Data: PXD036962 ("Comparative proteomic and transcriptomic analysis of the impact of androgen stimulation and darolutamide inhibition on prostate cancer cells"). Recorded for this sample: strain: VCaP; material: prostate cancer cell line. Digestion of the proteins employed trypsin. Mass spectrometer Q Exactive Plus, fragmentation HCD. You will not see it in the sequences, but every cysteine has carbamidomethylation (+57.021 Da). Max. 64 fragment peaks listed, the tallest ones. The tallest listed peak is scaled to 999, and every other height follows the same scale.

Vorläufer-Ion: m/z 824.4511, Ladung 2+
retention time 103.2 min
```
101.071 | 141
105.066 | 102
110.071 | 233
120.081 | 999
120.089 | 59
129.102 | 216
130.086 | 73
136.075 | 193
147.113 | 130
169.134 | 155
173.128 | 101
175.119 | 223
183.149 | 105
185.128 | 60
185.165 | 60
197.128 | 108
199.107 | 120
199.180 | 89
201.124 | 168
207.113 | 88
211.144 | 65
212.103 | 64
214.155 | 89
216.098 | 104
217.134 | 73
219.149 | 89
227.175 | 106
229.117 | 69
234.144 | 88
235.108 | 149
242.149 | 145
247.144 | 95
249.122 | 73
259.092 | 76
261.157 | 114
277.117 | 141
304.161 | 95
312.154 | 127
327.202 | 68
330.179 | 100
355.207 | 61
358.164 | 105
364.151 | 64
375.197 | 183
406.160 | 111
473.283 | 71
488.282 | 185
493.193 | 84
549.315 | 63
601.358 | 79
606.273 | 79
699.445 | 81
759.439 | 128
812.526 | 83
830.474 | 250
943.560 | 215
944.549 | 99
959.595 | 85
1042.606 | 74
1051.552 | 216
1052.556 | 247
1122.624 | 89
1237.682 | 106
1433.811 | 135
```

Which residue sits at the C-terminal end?
Residue: lysine (K).

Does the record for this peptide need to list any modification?
No, none.

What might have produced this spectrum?
LSFEEVIASAILNNK
Est. probability: 99%

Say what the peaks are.
120.081: imm. F | 129.102: y1-H2O | 130.086: y1-NH3 | 147.113: y1 | 173.128: a2 | 201.124: b2 | 261.157: y2 | 330.179: b3-H2O | 364.151: int SFE | 375.197: y3 | 406.160: int FEE | 488.282: y4 | 493.193: int SFEE | 601.358: y5 | 606.273: b5 | 759.439: y7 | 830.474: y8 | 943.560: y9 | 1042.606: y10

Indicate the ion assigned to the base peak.
m/z 120.081 corresponds to imm. F, i.e. the immonium ion of phenylalanine.